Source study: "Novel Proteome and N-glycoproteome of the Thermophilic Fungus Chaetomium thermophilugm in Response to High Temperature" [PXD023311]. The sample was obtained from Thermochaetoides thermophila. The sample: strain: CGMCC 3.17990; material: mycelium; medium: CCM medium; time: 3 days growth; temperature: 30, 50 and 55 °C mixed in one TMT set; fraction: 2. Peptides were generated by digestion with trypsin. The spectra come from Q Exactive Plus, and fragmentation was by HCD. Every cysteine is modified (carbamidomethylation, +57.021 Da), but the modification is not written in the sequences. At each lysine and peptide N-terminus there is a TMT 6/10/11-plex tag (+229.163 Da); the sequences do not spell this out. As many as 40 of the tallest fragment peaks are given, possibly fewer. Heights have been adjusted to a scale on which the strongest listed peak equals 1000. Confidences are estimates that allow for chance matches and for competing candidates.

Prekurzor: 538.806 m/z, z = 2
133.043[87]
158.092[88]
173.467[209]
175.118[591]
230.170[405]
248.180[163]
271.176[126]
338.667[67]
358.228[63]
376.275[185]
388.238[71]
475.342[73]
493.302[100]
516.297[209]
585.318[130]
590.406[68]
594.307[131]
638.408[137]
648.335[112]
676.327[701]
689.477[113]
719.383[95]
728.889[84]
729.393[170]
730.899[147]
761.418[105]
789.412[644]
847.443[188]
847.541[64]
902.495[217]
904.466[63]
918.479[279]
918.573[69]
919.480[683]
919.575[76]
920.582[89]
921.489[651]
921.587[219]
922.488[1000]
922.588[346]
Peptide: GASACLLR
Probability: 0.99
Mods: only the fixed ones
Calculated mass: 1075.6011 Da
Intensity explained: 38%
Bond coverage: 5 of 7
Measured neutral mass: 1075.597 Da
Order taken from the database: G1-A2, S3-A4
Interpreted peaks:
175.118 y1
719.383 y6
358.228 b2
516.297 b4
676.327 b5
789.412 b6
902.495 b7
158.092 y1-NH3
271.176 y2-NH3
648.335 a5
761.418 a6
133.043 Imm-C(cam)
230.170 tag ion